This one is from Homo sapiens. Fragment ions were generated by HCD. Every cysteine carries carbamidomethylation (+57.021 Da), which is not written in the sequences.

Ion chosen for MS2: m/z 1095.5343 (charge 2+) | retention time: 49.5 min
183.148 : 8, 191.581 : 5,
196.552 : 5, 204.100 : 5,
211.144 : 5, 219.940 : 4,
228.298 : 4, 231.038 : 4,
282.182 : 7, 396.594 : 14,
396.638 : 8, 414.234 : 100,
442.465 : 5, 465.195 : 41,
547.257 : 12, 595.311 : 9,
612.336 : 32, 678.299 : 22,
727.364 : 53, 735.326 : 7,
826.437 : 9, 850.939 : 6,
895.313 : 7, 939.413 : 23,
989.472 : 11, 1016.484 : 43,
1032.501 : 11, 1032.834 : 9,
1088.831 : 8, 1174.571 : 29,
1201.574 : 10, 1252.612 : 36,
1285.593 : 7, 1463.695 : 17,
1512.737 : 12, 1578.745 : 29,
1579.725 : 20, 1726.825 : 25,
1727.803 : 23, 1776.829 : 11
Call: VASM(ox)AAMGPALGGAYVDPTPIAN
Posterior probability: 85%
Modified residues: oxidation on M4
Molecular formula: C95H152N24O31S2
Precursor error: +2.0 ppm
Intensity explained: 59%
Bonds covered: 10 of 22
What each peak is:
ion	m/z
y2+	204.100
y4+	414.234
y6+	612.336
y7+	727.364
y8+	826.437
y12+	1174.571
b6+	547.257
b7+	678.299
b8+	735.326
b11+	1016.484
b14+	1201.574
b16+	1463.695
b17+	1578.745
b19+	1776.829
y6-NH3+	595.311
PI-CO internal	183.148
PI internal	211.144
PAL internal	282.182